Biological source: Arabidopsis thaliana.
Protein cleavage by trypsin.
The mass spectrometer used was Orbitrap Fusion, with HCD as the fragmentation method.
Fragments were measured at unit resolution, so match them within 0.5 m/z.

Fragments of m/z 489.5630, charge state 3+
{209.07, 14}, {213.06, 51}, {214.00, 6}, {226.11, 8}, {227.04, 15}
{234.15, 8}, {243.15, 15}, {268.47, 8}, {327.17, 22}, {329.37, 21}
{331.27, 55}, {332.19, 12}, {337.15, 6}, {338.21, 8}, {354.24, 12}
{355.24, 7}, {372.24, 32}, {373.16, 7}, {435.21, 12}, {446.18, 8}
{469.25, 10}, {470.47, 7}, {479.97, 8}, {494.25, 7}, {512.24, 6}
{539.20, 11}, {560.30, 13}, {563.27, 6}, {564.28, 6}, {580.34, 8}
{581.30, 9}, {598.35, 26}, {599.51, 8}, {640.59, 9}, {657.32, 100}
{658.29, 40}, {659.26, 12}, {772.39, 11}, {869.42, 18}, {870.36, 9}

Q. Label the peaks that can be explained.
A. 234.15 is y2+ | 331.27 is y3+ | 446.18 is y4+ | 560.30 is y5+ | 657.32 is y6+ | 329.37 is y6++ | 772.39 is y7+ | 869.42 is y8+ | 435.21 is y8++ | 243.15 is b2+ | 372.24 is b3+ | 469.25 is b4+ | 598.35 is b5+ | 226.11 is b2-NH3+ | 354.24 is b3-H2O+ | 580.34 is b5-H2O+ | 581.30 is b5-NH3+ | 373.16 is b3+ isotope | 599.51 is b5+ isotope | 658.29 is y6+ isotope | 870.36 is y8+ isotope

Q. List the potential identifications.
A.
1. NKEPEPDPNDPSK	99%

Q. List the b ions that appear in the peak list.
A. b2, b3, b4 and b5.

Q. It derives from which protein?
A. Protein TIC 100 (TIC100, Q8LPR8), residues 491 to 503 (not unique: other genes encoding it, 4).

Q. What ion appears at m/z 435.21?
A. m/z 435.21 is labelled y8++, which refers to the last 8 residues (PDPNDPSK), charge 2+.